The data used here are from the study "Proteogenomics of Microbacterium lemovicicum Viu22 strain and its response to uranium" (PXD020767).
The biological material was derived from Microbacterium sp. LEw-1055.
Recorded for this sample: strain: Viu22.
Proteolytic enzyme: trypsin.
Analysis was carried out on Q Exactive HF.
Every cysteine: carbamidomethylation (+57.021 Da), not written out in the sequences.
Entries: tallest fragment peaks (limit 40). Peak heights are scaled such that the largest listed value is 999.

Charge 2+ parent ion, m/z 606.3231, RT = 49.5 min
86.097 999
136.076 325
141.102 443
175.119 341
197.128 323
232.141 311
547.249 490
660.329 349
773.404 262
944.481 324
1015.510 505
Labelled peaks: y1 +R (175.119) | y2 +G (232.141) | y5 +GEE (547.249) | y6 +L (660.329) | y7 +L (773.404) | y9 +GN (944.481) | y10 +A (1015.510) | b2 +VP (197.128) | immonium L/I (86.097)
Call: VPAGNLLGEEGR
Match confidence: 99%
Bond coverage: 7 of 11; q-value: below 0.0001; Order not shown by the fragments: V1-P2, G4-N5, G8-E10